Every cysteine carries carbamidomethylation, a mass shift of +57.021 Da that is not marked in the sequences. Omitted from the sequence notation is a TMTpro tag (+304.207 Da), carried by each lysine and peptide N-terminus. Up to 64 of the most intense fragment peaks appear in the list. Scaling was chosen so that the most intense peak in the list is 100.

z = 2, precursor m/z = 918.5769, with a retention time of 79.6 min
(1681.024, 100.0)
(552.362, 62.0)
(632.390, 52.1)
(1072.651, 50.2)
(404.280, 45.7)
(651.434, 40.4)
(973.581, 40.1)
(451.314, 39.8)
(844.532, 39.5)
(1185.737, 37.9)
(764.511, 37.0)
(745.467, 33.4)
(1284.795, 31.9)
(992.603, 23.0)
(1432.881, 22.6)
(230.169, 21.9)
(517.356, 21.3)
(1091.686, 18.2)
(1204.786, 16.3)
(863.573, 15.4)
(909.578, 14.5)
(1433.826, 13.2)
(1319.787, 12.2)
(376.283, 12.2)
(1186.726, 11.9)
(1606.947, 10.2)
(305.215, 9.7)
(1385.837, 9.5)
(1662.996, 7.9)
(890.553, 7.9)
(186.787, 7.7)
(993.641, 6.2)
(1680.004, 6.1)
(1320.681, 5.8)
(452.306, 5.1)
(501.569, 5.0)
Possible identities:
  VLDLVEVLVTK 99%
Mods: only the fixed ones
Theoretical neutral mass: 1835.1629 Da
Bond coverage: 10 of 10
Precursor neutral mass: 1835.139 Da
Stretches of unproven order: none
Fragment matches: 376.28 [a1], 404.28 [b1], 451.31 [y1], 517.36 [b2], 552.36 [y2], 632.39 [b3], 651.43 [y3], 745.47 [b4], 764.51 [y4], 844.53 [b5], 863.57 [y5], 909.58 [precursor-H2O^2], 973.58 [b6], 992.60 [y6], 1072.65 [b7], 1091.69 [y7], 1185.74 [b8], 1204.79 [y8], 1284.80 [b9], 1319.79 [y9], 1385.84 [b10], 1432.88 [y10]

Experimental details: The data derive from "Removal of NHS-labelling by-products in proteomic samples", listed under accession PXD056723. Organisms in this study: Homo sapiens and Bos taurus. Digestion was done with trypsin. Fragmentation was carried out by HCD, with Orbitrap Ascend as the instrument.